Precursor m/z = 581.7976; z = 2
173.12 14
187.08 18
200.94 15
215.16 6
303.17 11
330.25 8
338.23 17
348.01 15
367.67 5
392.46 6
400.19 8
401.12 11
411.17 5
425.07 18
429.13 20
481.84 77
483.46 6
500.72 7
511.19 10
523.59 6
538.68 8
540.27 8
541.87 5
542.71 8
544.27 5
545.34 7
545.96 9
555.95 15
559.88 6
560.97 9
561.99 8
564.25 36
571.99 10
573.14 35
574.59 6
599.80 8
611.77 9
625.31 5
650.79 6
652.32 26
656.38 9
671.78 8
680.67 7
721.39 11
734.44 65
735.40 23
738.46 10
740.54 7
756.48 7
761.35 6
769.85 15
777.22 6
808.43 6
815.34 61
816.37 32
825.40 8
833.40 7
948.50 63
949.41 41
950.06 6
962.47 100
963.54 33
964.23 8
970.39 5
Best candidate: SLFYNLSYR, probability 99%
Modifications: none; Chemical formula: C55H79N13O15; Share of listed intensity explained: 48%; Backbone bonds with an ion: 6 of 8; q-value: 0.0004; Neutral mass: 1161.581 Da
What each peak is: 173.12 (a2), 200.94 (b2), 330.25 (b3-18), 338.23 (y2), 348.01 (b3), 425.07 (y3), 481.84 (y7^2), 511.19 (b4), 573.14 (parent-18^2), 625.31 (b5), 652.32 (y5), 721.39 (b6-17), 738.46 (b6), 808.43 (b7-17), 815.34 (y6), 816.37 (y6 M+1), 825.40 (b7), 962.47 (y7), 963.54 (y7 M+1), 970.39 (b8-18)

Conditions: Enzyme: trypsin. Fragmented by CID. Fragments were measured at unit resolution, so match them within 0.5 m/z.